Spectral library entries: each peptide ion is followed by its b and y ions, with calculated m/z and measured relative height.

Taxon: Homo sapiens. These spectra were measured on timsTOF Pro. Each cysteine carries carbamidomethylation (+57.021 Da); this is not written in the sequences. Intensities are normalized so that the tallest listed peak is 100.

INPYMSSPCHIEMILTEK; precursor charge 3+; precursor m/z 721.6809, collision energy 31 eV
228.134  8% b2
276.155  8% y2
377.203  35% y3
488.250  15% b4
490.287  52% y4
603.371  22% y5
619.291  7% b5
637.318  41% y10²⁺
685.844  45% y11²⁺
729.360  15% y12²⁺
734.412  7% y6
772.876  50% y13²⁺
838.396  55% y14²⁺
863.454  17% y7
919.928  16% y15²⁺
968.454  100% y16²⁺
976.538  33% y8
1025.476  29% y17²⁺
1300.581  15% b11
1370.681  7% y11

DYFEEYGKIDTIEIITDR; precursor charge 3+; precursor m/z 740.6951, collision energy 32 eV
252.642  29% y4²⁺
279.098  55% b2
290.146  20% y2
391.194  32% y3
426.166  18% b3
504.278  99% y4
555.209  21% b4
573.261  20% b9²⁺
617.362  100% y5
630.775  8% b10²⁺
658.875  8% y11²⁺
681.298  14% b11²⁺
684.251  30% b5
687.385  13% y12²⁺
737.840  13% b12²⁺
746.404  92% y6
768.917  16% y13²⁺
802.362  10% b13²⁺
833.438  33% y14²⁺
847.314  32% b6
859.488  15% y7
897.960  40% y15²⁺
904.336  3% b7
960.536  18% y8
971.494  42% y16²⁺
1032.431  9% b8
1075.563  6% y9
1188.647  12% y10
1260.542  12% b10
1361.590  7% b11
1603.716  3% b13

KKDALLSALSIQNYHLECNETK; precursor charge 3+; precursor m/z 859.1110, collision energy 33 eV
257.197  19% b2
372.224  26% b3
443.261  13% b4
491.246  28% y4
556.345  31% b5
570.853  100% b11²⁺
634.882  12% b12²⁺
651.277  29% y5
654.288  40% y10²⁺
669.429  14% b6
718.317  13% y11²⁺
756.461  67% b7
773.435  69% b14²⁺
774.859  46% y12²⁺
780.319  33% y6
818.375  85% y13²⁺
827.499  13% b8
893.403  62% y7
910.436  24% y15²⁺
953.952  71% y16²⁺
963.028  14% b17²⁺
1010.494  12% y17²⁺
1067.036  65% y18²⁺
1102.554  68% y19²⁺
1160.068  12% y20²⁺
1164.586  55% b20²⁺
1224.115  33% y21²⁺
1545.864  33% b14

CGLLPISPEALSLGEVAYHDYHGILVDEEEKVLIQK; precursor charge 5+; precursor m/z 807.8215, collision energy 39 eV
218.059  19% b2
275.171  45% y2
331.143  100% b3
388.255  17% y3
444.228  22% b4
501.340  26% y4
541.280  40% b5
558.319  21% y9²⁺
600.408  32% y5
615.832  20% y10²⁺
654.364  21% b6
665.367  47% y11²⁺
721.909  49% y12²⁺
728.503  32% y6
741.396  42% b7
806.961  18% y14²⁺
838.449  8% b8
857.545  15% y7
875.491  29% y15²⁺
957.023  18% y16²⁺
967.492  18% b9
1014.536  25% y17²⁺
1038.529  22% b10
1062.027  26% b20²⁺
1083.066  67% y18²⁺
1115.631  8% y9
1143.559  14% b21²⁺
1164.597  8% y19²⁺
1200.116  36% y20²⁺
1230.658  15% y10
1249.650  15% y21²⁺
1329.726  7% y11
1342.682  28% y23²⁺

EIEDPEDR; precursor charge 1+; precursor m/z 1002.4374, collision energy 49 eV
290.146  21% y2
487.203  23% b4
516.241  100% y4
584.256  11% b5
631.268  20% y5
828.326  12% b7
873.395  18% y7

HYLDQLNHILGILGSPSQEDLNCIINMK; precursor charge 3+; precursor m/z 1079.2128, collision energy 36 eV
392.196  56% y3
505.280  82% y4
624.330  78% b10²⁺
652.841  100% b11²⁺
709.383  42% b12²⁺
765.925  59% b13²⁺
770.383  22% b6
778.395  34% y6
781.371  59% y13²⁺
794.436  31% b14²⁺
824.887  56% y14²⁺
837.952  57% b15²⁺
884.426  12% b7
892.438  67% y7
909.940  13% y16²⁺
966.482  37% y17²⁺
994.023  42% b18²⁺
994.993  28% y18²⁺
1005.522  72% y8
1021.485  40% b8
1051.535  43% y19²⁺
1116.058  24% b20²⁺
1120.549  68% y9
1172.600  51% b21²⁺
1233.628  44% y22²⁺
1249.592  68% y10
1366.179  11% b24²⁺
1422.721  62% b25²⁺